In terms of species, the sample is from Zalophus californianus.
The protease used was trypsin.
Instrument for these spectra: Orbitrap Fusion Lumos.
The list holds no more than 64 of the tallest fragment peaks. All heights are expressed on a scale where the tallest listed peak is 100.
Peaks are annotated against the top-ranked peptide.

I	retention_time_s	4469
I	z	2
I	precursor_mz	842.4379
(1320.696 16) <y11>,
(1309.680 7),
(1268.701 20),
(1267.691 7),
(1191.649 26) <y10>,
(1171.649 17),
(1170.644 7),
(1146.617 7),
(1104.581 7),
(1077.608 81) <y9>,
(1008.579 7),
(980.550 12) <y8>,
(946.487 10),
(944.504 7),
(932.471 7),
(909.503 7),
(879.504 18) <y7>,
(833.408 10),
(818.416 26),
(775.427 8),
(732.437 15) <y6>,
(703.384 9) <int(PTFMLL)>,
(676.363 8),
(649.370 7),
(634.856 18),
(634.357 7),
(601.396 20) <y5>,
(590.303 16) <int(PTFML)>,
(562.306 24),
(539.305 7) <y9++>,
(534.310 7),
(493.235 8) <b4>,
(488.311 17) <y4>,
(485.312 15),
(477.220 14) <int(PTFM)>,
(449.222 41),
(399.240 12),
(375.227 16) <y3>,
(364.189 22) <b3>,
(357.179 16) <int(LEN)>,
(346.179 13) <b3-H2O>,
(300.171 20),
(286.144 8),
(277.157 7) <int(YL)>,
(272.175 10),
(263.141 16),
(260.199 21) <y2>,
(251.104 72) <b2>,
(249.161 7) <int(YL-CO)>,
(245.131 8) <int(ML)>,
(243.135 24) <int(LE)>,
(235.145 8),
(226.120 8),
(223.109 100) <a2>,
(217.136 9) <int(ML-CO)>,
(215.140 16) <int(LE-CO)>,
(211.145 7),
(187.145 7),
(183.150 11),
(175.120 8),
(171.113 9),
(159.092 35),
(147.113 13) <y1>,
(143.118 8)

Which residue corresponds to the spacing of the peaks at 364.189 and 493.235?
A difference of 129.046 is observed; it matches glutamate (E), residue mass 129.043.

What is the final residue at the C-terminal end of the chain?
Lysine, i.e. K.

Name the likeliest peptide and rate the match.
* SYLENPTFMLLDLK, probability 0.99